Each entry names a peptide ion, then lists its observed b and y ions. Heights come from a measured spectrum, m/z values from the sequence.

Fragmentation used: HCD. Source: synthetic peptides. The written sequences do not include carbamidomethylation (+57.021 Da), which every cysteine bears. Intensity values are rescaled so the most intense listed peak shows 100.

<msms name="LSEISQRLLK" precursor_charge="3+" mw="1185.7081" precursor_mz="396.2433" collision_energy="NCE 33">
<x>147.113 201.123 260.197 329.224 330.166 372.740 373.281 429.282 493.803 529.382 537.319 657.441 744.473 814.442 857.557 927.526 986.599</x>
<intensity>32.0 9.0 10.0 1.0 4.0 12.0 2.0 15.0 5.0 6.0 19.0 15.0 100.0 9.0 42.0 8.0 2.0</intensity>
<ion>"y1+" "b2+" "y2+" "y5++" "b3+" "y6++" "y3+" "y7++" "y8++" "y4+" "y9++" "y5+" "y6+" "b7+" "y7+" "b8+" "y8+"</ion>
</msms>

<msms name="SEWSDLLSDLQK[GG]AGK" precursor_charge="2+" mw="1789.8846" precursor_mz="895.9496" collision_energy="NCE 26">
<x>147.113 204.134 217.082 275.171 403.161 490.193 517.309 605.220 645.368 694.873 718.304 758.452 787.912 831.388 873.479 960.511 1073.595 1146.531 1186.679 1301.706 1388.738</x>
<intensity>6.0 16.0 9.0 20.0 9.0 9.0 17.0 13.0 11.0 12.0 28.0 11.0 39.0 25.0 28.0 100.0 61.0 8.0 21.0 15.0 23.0</intensity>
<ion>"y1+" "y2+" "b2+" "y3+" "b3+" "b4+" "y4+" "b5+" "y5+" "y12++" "b6+" "y6+" "y13++" "b7+" "y7+" "y8+" "y9+" "b10+" "y10+" "y11+" "y12+"</ion>
</msms>

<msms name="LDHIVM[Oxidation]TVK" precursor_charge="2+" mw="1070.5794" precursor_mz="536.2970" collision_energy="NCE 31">
<x>147.113 229.118 246.181 347.229 363.186 366.177 413.710 422.241 479.261 479.755 494.264 578.330 593.333 706.417 725.365 826.413 843.476 925.481 958.503</x>
<intensity>35.0 5.0 8.0 7.0 5.0 49.0 3.0 100.0 14.0 42.0 11.0 10.0 41.0 35.0 6.0 8.0 15.0 3.0 6.0</intensity>
<ion>"y1+" "b2+" "y2+" "y3+" "b6++" "b3+" "b7++" "y7++" "b4+" "y8++" "y4+" "b5+" "y5+" "y6+" "b6+" "b7+" "y7+" "b8+" "y8+"</ion>
</msms>

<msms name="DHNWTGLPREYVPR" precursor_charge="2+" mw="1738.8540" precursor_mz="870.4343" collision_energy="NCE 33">
<x>175.119 253.093 272.172 367.136 371.240 534.303 553.215 654.263 663.346 685.318 687.370 734.852 744.391 812.921 819.447 824.369 916.500 1187.653 1206.565 1369.628 1468.697 1565.750</x>
<intensity>8.0 17.0 7.0 8.0 2.0 7.0 2.0 2.0 2.0 1.0 3.0 2.0 4.0 100.0 2.0 2.0 2.0 2.0 2.0 2.0 5.0 1.0</intensity>
<ion>"y1+" "b2+" "y2+" "b3+" "y3+" "y4+" "b4+" "b5+" "y5+" "b11++" "y11++" "b12++" "y12++" "y13++" "y6+" "b7+" "y7+" "y10+" "b10+" "b11+" "b12+" "b13+"</ion>
</msms>

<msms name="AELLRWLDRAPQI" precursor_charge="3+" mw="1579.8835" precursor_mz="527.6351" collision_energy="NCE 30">
<x>132.102 201.087 314.171 357.213 577.327 577.825 584.352 612.846 634.367 690.909 699.378 725.402 755.430 812.462</x>
<intensity>10.0 34.0 3.0 4.0 7.0 15.0 8.0 6.0 31.0 100.0 7.0 42.0 21.0 3.0</intensity>
<ion>"y1+" "b2+" "b3+" "y3+" "b9++" "y9++" "y5+" "b10++" "y10++" "y11++" "y6+" "b12++" "y12++" "y7+"</ion>
</msms>